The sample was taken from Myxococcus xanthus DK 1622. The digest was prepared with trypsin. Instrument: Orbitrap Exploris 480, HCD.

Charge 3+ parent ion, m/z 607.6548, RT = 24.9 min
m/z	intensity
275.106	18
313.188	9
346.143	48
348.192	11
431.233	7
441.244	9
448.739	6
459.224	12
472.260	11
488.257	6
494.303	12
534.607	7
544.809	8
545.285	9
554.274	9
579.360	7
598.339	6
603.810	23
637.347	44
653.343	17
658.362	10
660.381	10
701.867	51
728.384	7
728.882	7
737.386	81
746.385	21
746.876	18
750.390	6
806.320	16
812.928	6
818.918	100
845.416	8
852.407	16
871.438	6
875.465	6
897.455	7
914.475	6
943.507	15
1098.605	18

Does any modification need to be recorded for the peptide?
No, there is none to report.

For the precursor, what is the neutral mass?
1819.943 Da, calculated as (m/z − 1.00728) × 3.

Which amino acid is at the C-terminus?
Residue: arginine (R).

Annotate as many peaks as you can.
348.192 b(3)
488.257 y(8)(2+)
544.809 y(9)(2+)
637.347 y(11)(2+)
660.381 y(5)
701.867 y(12)(2+)
728.384 y(13)-18(2+)
728.882 y(13)-17(2+)
737.386 y(13)(2+)
818.918 y(14)(2+)
845.416 y(7)-17
875.465 y(15)(2+)

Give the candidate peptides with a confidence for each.
ALYAEGQLISDVETRR
Probability: 0.99
Next best: n/a

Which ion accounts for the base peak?
The signal at m/z 818.918 is annotated y(14)(2+): the last 14 residues (YAEGQLISDVETRR), charge 2+.

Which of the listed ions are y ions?
y5, y8, y9, y11, y12, y13, y14 and y15.

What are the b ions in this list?
b3.

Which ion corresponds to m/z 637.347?
The signal at m/z 637.347 corresponds to y(11)(2+), namely the last 11 residues (GQLISDVETRR), charge 2+.